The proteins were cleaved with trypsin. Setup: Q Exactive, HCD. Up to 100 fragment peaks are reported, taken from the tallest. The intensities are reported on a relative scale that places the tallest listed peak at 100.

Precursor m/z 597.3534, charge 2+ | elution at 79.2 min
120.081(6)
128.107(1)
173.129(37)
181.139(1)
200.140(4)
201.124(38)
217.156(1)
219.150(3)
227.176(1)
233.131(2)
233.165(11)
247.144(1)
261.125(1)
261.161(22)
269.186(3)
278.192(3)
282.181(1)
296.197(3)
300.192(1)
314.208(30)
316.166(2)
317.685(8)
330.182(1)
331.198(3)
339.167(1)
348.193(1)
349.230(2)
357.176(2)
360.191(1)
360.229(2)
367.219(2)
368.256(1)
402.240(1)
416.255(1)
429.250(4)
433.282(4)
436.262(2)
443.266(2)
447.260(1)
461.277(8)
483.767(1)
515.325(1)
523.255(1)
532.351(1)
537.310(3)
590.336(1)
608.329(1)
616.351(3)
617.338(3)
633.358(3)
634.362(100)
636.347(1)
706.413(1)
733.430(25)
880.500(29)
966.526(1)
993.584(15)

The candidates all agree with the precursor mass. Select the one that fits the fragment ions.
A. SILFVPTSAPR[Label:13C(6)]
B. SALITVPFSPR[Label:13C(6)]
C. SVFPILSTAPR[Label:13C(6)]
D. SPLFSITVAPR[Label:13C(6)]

Pick A, SILFVPTSAPR[Label:13C(6)]. Series b and y, matched ions: 14 for A, 2 for B, 4 for C and 3 for D.

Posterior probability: 99%
Explained peaks: 634.362 [y6]; 201.124 [b2]; 173.129 [a2]; 314.208 [b3]; 880.500 [y8]; 733.430 [y7]; 261.161 [internal LF]; 993.584 [y9]; 233.165 [internal LF-CO]; 317.685 [y6++]; 461.277 [b4]; 120.081 [F immonium]; 433.282 [a4]; 278.192 [y2]; 296.197 [b3-H2O]; 617.338 [y6-NH3]; 616.351 [y6-H2O]; 537.310 [y5]; 219.150 [internal FV-CO]; 436.262 [y4]; 443.266 [b4-H2O]; 360.229 [internal LFV]; 367.219 [y7++]; 349.230 [y3]; 357.176 [internal PTSA]; 227.176 [internal IL]; 247.144 [internal FV]; 181.139 [y1]